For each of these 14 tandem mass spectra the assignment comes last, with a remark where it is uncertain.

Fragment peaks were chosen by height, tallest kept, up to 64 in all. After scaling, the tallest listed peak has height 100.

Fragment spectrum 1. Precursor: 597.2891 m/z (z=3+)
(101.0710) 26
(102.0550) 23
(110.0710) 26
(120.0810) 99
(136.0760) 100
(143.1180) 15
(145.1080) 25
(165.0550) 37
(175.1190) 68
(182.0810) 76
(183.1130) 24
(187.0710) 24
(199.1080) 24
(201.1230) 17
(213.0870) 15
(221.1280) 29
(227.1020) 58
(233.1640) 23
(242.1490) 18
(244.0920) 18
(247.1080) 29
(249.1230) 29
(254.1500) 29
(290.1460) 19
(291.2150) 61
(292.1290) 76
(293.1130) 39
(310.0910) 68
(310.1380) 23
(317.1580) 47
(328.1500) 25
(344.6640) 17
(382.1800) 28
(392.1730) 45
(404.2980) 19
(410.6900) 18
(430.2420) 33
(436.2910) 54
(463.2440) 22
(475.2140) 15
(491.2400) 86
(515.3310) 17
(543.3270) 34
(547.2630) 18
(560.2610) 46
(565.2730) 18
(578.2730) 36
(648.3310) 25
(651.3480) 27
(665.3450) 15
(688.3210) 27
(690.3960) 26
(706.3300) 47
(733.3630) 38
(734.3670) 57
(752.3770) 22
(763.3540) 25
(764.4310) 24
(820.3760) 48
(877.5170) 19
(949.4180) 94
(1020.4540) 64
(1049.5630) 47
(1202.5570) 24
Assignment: (itraq4)-SC(cam)VSQGGEAVTFIQY, 0.99
Measured neutral mass: 1788.845 Da; Cleavage: one end was not made by the enzyme
Labelled peaks: 101.07 imm. Q, 102.06 imm. E, 120.08 imm. F, 136.08 imm. Y, 145.11 whole tag, 182.08 y1+, 244.09 internal GGE, 292.13 y2-H2O+, 293.11 y2-NH3+, 310.14 y2+, 392.17 b2+, 463.24 a3+, 491.24 b3+, 560.26 b4-H2O+, 578.27 b4+, 688.32 b5-H2O+, 706.33 b5+, 763.35 b6+, 820.38 b7+, 949.42 b8+, 1020.45 b9+, 1202.56 b11-H2O+

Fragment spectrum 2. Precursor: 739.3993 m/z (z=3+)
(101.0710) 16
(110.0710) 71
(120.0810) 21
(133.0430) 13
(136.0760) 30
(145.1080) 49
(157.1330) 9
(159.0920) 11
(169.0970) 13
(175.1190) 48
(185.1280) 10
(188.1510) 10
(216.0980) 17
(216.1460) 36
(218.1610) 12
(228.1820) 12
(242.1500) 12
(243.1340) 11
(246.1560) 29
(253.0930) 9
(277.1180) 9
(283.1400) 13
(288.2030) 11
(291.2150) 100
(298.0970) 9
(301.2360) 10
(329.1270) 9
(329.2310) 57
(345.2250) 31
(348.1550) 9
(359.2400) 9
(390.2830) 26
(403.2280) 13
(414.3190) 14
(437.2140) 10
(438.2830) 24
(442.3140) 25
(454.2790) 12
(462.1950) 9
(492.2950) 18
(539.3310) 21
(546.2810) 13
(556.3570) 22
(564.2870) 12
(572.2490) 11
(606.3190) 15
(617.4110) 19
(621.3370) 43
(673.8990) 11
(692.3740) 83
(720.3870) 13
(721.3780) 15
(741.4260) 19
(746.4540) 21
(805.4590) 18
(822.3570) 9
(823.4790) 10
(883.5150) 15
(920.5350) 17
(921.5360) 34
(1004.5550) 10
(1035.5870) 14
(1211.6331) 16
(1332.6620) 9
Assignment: (itraq4)-TVFEALQAPAC(cam)HENLVK(itraq4) picked at isotope +1, 0.99
Measured neutral mass: 2215.176 Da (M+1 peak)
Labelled peaks: 101.07 imm. Q, 110.07 imm. H, 120.08 imm. F, 133.04 imm. C(cam), 145.11 whole tag, 157.13 internal AL-CO, 169.10 internal AP, 185.13 internal AL, 218.16 a1+, 242.15 internal LQ, 246.16 b1+, 277.12 internal FE, 291.22 y1+, 298.10 internal C(cam)H, 329.13 internal PAC(cam), 345.23 b2+, 348.16 internal FEA, 390.28 y2+, 492.30 b3+, 606.32 y9++, 617.41 y4+, 621.34 b4+, 692.37 b5+, 746.45 y5+, 805.46 b6+, 883.52 y6+, 1004.56 b8+, 1211.63 y9+

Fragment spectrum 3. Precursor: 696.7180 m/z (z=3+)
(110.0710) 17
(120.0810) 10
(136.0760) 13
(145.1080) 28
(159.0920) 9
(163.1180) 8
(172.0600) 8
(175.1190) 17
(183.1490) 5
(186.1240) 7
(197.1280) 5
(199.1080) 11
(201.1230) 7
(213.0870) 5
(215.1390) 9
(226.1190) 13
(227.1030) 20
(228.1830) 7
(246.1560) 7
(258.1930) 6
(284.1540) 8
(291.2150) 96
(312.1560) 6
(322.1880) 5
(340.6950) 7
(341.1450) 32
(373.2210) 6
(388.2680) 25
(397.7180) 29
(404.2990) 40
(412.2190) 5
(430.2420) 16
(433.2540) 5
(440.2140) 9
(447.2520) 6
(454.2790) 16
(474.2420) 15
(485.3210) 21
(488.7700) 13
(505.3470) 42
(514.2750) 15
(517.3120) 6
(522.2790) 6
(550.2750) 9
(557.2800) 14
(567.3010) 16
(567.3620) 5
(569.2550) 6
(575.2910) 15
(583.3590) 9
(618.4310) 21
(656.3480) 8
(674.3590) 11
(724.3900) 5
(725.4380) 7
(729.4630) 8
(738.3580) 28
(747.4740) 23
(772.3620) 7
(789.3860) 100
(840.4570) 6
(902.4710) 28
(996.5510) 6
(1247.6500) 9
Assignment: (itraq4)-SNQTVDIPENVEITLK(itraq4), 0.99
Measured neutral mass: 2087.132 Da; Cleavage: one end was not made by the enzyme
Labelled peaks: 145.11 whole tag, 197.13 internal IT-H2O, 199.11 internal PE-CO, 201.12 internal TV, 215.14 internal IT, 227.10 internal PE, 291.22 y1+, 341.15 internal PEN, 404.30 y2+, 440.21 internal PENV, 474.24 b3+, 505.35 y3+, 557.28 b4-H2O+, 569.26 internal PENVE, 575.29 b4+, 618.43 y4+, 656.35 b5-H2O+, 674.36 b5+, 729.46 y5-H2O+, 747.47 y5+, 772.36 b6-NH3+, 789.39 b6+, 902.47 b7+

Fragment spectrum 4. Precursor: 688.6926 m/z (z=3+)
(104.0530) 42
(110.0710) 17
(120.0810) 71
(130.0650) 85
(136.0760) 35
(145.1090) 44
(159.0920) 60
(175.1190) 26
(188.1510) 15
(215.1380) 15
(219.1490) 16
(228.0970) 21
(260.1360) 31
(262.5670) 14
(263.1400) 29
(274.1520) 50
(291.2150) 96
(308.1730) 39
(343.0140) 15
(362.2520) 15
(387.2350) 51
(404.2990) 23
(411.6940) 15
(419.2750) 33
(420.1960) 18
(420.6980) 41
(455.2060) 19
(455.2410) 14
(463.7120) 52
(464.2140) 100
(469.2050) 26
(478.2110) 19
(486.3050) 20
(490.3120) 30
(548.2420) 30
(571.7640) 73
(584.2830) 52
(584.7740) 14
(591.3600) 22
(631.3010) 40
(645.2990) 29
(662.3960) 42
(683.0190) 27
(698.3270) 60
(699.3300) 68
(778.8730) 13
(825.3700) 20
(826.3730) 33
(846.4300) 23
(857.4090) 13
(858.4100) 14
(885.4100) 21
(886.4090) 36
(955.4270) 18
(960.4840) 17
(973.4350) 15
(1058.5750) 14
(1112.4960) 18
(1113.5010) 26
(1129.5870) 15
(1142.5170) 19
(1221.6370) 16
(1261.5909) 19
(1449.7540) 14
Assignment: no confident match
Measured neutral mass: 2063.056 Da

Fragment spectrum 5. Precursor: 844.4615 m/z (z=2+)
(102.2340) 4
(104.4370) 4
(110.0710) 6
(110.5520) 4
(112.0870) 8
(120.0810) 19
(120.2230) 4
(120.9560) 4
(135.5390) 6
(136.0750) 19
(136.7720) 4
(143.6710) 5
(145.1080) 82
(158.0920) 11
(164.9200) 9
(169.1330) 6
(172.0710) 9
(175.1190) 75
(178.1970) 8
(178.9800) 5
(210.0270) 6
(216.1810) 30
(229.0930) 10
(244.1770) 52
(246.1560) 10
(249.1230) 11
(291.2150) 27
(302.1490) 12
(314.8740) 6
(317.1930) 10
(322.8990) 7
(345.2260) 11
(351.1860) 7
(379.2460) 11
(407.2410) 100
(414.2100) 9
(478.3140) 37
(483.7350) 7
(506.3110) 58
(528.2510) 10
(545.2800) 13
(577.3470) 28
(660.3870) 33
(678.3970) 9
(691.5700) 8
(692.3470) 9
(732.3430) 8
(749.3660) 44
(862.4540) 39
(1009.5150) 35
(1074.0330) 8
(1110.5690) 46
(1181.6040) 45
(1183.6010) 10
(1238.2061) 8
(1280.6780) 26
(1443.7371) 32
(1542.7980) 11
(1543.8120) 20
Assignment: (itraq4)-VYVATFLGFGGNAAR picked at isotope +1, 0.99
Measured neutral mass: 1686.908 Da (M+1 peak)
Labelled peaks: 112.09 imm. R-NH3, 120.08 imm. F, 136.08 imm. Y, 145.11 whole tag, 158.09 y1-NH3+, 172.07 internal GN, 175.12 y1+, 216.18 a1+, 229.09 internal GGN, 244.18 b1+, 246.16 y2+, 249.12 internal TF, 317.19 y3+, 379.25 a2+, 407.24 b2+, 414.21 y4-NH3+, 478.31 a3+, 506.31 b3+, 528.25 y6-NH3+, 545.28 y6+, 577.35 b4+, 660.39 b5-H2O+, 678.40 b5+, 692.35 y7+, 732.34 y8-NH3+, 749.37 y8+, 862.45 y9+, 1009.52 y10+, 1110.57 y11+, 1181.60 y12+, 1280.68 y13+, 1443.74 y14+

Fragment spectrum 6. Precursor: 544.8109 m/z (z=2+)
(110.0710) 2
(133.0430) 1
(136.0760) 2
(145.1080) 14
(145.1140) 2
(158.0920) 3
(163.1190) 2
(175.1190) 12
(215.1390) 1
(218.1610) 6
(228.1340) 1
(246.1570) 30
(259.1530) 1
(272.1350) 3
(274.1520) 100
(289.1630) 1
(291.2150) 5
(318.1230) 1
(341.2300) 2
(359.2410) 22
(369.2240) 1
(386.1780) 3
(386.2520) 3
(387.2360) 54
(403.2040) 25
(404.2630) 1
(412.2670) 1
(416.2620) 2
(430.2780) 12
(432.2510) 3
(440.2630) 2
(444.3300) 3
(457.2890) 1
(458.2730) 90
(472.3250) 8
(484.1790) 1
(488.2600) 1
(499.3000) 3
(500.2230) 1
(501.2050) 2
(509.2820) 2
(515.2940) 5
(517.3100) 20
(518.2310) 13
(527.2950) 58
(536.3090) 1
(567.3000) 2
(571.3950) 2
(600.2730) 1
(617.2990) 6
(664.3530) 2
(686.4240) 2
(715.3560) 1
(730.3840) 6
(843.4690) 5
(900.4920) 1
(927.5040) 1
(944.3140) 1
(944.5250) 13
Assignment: (itraq4)-TLLVN(deam)NNR, 0.99
Measured neutral mass: 1087.607 Da
Labelled peaks: 145.11 whole tag, 158.09 y1-NH3+, 175.12 y1+, 218.16 a1+, 246.16 b1+, 272.14 y2-NH3+, 289.16 y2+, 341.23 b2-H2O+, 359.24 b2+, 386.18 y3-NH3+, 403.20 y3+, 444.33 a3+, 472.33 b3+, 500.22 y4-H2O+, 501.21 y4-NH3+, 518.23 y4+, 571.40 b4+, 600.27 y5-NH3+, 617.30 y5+, 686.42 b5+, 730.38 y6+, 843.47 y7+

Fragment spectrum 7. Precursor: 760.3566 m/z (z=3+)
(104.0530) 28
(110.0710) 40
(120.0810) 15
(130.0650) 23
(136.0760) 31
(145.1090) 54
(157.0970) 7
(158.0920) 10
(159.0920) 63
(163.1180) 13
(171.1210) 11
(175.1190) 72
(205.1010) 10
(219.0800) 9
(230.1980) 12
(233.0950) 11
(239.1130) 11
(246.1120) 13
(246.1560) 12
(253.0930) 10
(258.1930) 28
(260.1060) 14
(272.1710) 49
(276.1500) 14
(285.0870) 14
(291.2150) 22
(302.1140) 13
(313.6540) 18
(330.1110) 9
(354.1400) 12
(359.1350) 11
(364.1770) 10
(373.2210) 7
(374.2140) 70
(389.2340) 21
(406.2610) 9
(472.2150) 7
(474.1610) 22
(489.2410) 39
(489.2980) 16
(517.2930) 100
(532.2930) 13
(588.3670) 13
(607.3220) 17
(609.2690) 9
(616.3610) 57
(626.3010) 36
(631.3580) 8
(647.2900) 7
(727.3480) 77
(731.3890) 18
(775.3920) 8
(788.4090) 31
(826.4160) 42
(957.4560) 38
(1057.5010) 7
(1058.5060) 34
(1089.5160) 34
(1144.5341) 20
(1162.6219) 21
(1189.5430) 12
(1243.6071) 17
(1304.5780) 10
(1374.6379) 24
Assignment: (itraq4)-IMQVN(deam)GWDMTMVTHDQAR picked at isotope +1, 0.90
Measured neutral mass: 2278.048 Da (M+1 peak)
Labelled peaks: 104.05 imm. M, 110.07 imm. H, 145.11 whole tag, 158.09 y1-NH3+, 159.09 imm. W, 175.12 y1+, 205.10 internal MT-CO, 230.20 a1+, 233.10 internal MT, 239.11 internal TH, 246.16 y2+, 253.09 internal HD, 258.19 b1+, 260.11 internal MQ, 302.11 internal WD, 313.65 y5++, 354.14 internal THD, 359.14 internal N(deam)GW, 364.18 y6++, 374.21 y3+, 389.23 b2+, 472.22 y4-NH3+, 474.16 internal N(deam)GWD, 489.24 y4+, 489.30 a3+, 517.29 b3+, 588.37 a4+, 609.27 y5-NH3+, 616.36 b4+, 626.30 y5+, 727.35 y6+, 731.39 b5+, 788.41 b6+, 826.42 y7+, 957.46 y8+, 1058.51 y9+, 1089.52 b8+, 1189.54 y10+, 1304.58 y11+

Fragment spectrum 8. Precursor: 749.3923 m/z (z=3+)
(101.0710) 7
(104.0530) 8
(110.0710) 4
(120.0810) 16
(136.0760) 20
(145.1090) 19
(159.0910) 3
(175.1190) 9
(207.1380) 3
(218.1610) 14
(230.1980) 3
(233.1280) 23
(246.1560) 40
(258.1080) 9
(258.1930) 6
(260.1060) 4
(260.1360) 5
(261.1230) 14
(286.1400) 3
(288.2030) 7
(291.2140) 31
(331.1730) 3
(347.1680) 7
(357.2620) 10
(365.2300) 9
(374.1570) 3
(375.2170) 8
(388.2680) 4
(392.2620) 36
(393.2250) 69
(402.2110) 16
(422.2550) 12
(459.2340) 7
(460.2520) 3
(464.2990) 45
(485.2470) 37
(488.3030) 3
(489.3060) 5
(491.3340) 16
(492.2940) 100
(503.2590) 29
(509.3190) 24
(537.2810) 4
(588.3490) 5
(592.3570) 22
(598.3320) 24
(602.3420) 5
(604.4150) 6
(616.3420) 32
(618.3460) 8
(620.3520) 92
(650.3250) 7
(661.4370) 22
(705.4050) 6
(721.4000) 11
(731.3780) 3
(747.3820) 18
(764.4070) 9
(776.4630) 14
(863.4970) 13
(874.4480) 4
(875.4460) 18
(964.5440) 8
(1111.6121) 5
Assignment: (itraq4)-DAATIMQPYFTSN(deam)GLVTK(itraq4), 0.99
Measured neutral mass: 2245.155 Da
Labelled peaks: 101.07 imm. Q, 104.05 imm. M, 120.08 imm. F, 136.08 imm. Y, 145.11 whole tag, 260.14 b1+, 286.14 internal N(deam)GL, 291.21 y1+, 331.17 b2+, 392.26 y2+, 402.21 b3+, 485.25 b4-H2O+, 491.33 y3+, 503.26 b4+, 588.35 a5+, 598.33 b5-H2O+, 604.42 y4+, 616.34 b5+, 661.44 y5+, 747.38 b6+, 776.46 y6+, 863.50 y7+, 875.45 b7+, 964.54 y8+, 1111.61 y9+

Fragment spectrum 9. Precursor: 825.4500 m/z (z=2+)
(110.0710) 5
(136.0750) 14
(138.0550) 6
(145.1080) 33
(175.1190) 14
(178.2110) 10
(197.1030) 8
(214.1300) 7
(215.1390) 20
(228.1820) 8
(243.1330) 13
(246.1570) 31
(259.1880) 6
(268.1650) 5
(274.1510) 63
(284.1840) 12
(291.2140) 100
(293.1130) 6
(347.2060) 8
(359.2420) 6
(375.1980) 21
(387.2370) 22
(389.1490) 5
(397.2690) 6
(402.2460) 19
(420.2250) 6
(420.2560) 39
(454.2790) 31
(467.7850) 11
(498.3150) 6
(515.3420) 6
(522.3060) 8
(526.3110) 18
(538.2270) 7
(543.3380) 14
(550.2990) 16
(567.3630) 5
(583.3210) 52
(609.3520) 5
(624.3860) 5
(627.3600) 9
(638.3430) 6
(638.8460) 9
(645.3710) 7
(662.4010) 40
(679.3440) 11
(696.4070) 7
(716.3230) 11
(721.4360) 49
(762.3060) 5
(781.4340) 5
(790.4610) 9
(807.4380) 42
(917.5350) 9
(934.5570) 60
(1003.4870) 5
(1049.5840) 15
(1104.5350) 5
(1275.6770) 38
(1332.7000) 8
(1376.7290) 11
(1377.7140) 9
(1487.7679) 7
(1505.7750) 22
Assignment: (itraq4)-ETPEN(deam)GRPGIYK(itraq4), 0.90
Measured neutral mass: 1648.885 Da
Labelled peaks: 136.08 imm. Y, 145.11 whole tag, 214.13 internal GR, 246.16 a1+, 268.17 internal PGI, 274.15 b1+, 291.21 y1+, 347.21 a2+, 375.20 b2+, 454.28 y2+, 467.79 y7++, 567.36 y3+, 624.39 y4+, 638.34 y10++, 716.32 b5+, 721.44 y5+, 917.54 y7-NH3+, 934.56 y7+, 1049.58 y8+, 1275.68 y10+, 1376.73 y11+

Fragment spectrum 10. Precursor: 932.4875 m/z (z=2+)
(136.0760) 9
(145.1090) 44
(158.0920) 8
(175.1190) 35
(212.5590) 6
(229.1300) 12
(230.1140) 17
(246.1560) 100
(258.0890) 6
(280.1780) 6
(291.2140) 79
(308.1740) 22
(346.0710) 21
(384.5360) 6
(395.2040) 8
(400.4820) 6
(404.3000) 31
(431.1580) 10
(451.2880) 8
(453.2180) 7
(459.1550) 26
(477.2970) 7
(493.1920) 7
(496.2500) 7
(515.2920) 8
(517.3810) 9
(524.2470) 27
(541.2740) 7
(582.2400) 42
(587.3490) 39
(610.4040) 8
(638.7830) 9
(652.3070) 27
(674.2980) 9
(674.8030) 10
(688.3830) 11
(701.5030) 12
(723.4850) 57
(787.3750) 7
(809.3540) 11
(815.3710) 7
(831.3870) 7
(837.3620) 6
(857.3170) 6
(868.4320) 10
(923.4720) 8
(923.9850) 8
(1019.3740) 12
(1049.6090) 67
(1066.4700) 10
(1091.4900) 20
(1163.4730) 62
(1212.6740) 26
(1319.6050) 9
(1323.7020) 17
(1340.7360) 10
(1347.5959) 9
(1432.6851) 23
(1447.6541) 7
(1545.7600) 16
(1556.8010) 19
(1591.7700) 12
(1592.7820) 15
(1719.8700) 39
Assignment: (itraq4)-YSEQYPNDIALLK(itraq4) and a sodium ion in place of a proton (+21.982 Da), position not fixed by the fragments, 0.90
Measured neutral mass: 1862.960 Da
Labelled peaks: 136.08 imm. Y, 145.11 whole tag, 280.18 a1+, 291.21 y1+, 308.17 b1+, 395.20 b2+, 404.30 y2+, 496.25 a3+, 517.38 y3+, 524.25 b3+, 652.31 b4+, 701.50 y5+, 787.38 a5+, 815.37 b5+, 923.47 parent-H2O++, 923.99 parent-NH3++, 1049.61 y8+, 1163.47 b8+, 1212.67 y9+, 1319.61 a10+, 1323.70 y10-NH3+, 1340.74 y10+, 1347.60 b10+, 1556.80 y12+

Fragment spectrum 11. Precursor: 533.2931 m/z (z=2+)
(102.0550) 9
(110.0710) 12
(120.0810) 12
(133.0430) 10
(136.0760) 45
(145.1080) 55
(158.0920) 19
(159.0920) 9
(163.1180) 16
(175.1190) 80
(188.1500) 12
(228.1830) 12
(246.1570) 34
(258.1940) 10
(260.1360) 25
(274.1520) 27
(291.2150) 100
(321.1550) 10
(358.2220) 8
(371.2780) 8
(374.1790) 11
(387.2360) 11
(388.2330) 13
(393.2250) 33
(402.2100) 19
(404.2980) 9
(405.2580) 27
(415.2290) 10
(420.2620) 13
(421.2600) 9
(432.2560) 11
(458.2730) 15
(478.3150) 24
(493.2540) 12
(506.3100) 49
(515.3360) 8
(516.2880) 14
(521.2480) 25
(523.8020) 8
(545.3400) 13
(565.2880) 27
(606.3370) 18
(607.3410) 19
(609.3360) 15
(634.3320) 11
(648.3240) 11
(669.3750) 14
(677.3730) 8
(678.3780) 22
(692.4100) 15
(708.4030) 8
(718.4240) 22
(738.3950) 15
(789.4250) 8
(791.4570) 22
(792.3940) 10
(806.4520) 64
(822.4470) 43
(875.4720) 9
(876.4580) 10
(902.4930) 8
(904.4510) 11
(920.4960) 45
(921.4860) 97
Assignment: (itraq4)-N(deam)NFITGVR, 0.99
Measured neutral mass: 1064.572 Da
Labelled peaks: 120.08 imm. F, 145.11 whole tag, 158.09 y1-NH3+, 175.12 y1+, 260.14 b1+, 374.18 b2+, 415.23 y4-NH3+, 432.26 y4+, 493.25 a3+, 521.25 b3+, 545.34 y5+, 606.34 a4+, 634.33 b4+, 692.41 y6+, 789.43 y7-NH3+, 792.39 b6+, 806.45 y7+

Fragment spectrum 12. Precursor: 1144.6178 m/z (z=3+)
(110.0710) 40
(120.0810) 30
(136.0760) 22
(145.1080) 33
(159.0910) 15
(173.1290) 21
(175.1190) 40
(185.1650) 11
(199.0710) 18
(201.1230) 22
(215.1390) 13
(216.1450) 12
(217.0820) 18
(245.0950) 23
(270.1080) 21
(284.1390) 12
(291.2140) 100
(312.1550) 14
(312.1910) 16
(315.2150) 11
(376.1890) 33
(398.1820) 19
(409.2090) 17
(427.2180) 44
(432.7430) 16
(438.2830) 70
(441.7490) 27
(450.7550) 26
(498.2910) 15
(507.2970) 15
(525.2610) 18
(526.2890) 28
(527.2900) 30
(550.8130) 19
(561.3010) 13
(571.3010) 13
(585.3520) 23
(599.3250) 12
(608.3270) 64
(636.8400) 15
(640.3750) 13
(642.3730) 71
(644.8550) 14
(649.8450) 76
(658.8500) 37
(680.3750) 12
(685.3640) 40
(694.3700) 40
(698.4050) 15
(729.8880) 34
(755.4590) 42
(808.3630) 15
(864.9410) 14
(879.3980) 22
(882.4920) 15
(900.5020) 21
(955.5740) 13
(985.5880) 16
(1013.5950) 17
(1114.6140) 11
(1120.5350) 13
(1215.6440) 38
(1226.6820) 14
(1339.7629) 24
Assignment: (itraq4)-RTGPAATTLSDTAAAESLVDSSEVTVIGFFK(itraq4) picked at isotope +2, 0.90
Measured neutral mass: 3430.832 Da (M+2 peak)
Labelled peaks: 120.08 imm. F, 145.11 whole tag, 173.13 internal LS-CO, 199.07 internal DT-H2O, 201.12 internal LS, 215.14 internal TL, 217.08 internal DT, 291.21 y1+, 438.28 y2+, 441.75 b8-H2O++, 450.76 b8++, 498.29 b9-H2O++, 507.30 b9++, 550.81 b10++, 585.35 y3+, 599.33 b11-H2O++, 608.33 b11++, 642.37 y4+, 649.85 b12-H2O++, 658.85 b12++, 685.36 b13-H2O++, 694.37 b13++, 698.41 b6+, 729.89 b14++, 755.46 y5+, 882.49 b8-H2O+, 900.50 b8+, 955.57 y7+, 985.59 a9+, 1013.60 b9+, 1215.64 b11+

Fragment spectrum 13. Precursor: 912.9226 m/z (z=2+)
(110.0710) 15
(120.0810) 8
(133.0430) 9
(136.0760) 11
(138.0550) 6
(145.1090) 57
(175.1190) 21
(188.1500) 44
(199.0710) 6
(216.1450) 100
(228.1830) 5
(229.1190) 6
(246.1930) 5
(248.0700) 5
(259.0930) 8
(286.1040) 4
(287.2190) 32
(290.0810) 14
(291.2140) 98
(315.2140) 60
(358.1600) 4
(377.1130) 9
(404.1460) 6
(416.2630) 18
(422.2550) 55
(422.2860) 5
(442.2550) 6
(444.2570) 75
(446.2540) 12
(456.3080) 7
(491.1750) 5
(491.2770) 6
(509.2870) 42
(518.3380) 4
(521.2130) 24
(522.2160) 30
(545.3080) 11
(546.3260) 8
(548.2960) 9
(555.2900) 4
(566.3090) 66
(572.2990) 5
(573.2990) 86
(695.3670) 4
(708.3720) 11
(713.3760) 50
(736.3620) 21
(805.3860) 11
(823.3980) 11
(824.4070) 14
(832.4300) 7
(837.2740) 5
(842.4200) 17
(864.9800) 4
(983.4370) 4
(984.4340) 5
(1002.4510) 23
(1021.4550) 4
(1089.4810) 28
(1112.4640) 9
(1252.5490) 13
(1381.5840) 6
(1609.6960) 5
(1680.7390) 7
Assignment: (itraq4)-AVEEYSC(cam)EFGSMK(itraq4), 0.99
Measured neutral mass: 1823.831 Da; Cleavage: one end was not made by the enzyme
Labelled peaks: 120.08 imm. F, 133.04 imm. C(cam), 136.08 imm. Y, 145.11 whole tag, 188.15 a1+, 216.15 b1+, 229.12 internal VE, 248.07 internal SC(cam), 259.09 internal EE, 287.22 a2+, 290.08 internal C(cam)E, 291.21 y1+, 315.21 b2+, 358.16 internal VEE, 377.11 internal SC(cam)E, 416.26 a3+, 422.26 y2+, 444.26 b3+, 491.28 y3-H2O+, 509.29 y3+, 545.31 a4+, 548.30 y4-H2O+, 555.29 b4-H2O+, 566.31 y4+, 573.30 b4+, 695.37 y5-H2O+, 708.37 a5+, 713.38 y5+, 736.36 b5+, 805.39 b6-H2O+, 823.40 b6+, 824.41 y6-H2O+, 842.42 y6+, 984.43 y7-H2O+, 1002.45 y7+, 1089.48 y8+, 1112.46 b8+, 1252.55 y9+, 1381.58 y10+, 1609.70 y12+

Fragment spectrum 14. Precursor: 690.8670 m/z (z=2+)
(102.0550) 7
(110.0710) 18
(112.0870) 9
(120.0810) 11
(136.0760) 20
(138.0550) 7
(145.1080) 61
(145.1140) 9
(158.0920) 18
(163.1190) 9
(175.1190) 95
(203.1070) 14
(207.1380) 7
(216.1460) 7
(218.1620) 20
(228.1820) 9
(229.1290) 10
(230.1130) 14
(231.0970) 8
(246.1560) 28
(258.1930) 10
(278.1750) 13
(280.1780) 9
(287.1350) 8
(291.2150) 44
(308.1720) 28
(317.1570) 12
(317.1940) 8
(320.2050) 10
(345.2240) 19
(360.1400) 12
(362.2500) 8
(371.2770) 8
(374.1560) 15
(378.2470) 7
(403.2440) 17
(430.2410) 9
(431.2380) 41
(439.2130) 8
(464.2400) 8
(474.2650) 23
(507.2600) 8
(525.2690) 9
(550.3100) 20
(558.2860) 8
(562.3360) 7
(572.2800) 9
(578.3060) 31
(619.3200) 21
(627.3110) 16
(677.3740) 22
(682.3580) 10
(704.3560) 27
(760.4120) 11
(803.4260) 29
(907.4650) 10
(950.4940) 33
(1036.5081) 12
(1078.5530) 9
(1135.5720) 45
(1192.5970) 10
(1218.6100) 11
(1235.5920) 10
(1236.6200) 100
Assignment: (itraq4)-TGQFVTEEVAR, 0.99
Measured neutral mass: 1379.719 Da; Cleavage: one end was not made by the enzyme
Labelled peaks: 102.06 imm. E, 112.09 imm. R-NH3, 120.08 imm. F, 145.11 whole tag, 158.09 y1-NH3+, 175.12 y1+, 218.16 a1+, 229.13 y2-NH3+, 231.10 internal TE, 246.16 b1+, 345.22 y3+, 360.14 internal TEE, 403.24 a3+, 431.24 b3+, 474.27 y4+, 550.31 a4+, 578.31 b4+, 677.37 b5+, 682.36 parent-NH3++, 704.36 y6+, 760.41 b6-H2O+, 803.43 y7+, 907.47 b7+, 950.49 y8+, 1036.51 b8+, 1078.55 y9+, 1135.57 b9+

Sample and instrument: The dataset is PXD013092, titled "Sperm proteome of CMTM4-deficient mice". Material from Mus musculus was analysed. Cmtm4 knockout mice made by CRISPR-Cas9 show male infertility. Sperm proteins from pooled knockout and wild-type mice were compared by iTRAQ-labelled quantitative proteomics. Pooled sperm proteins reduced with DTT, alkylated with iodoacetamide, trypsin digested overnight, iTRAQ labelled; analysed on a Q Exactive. The sample: material: sperm; itraq mix: Cmtm4 knockout and wild type. Proteins were proteolysed with trypsin. Analysis was carried out on Q Exactive.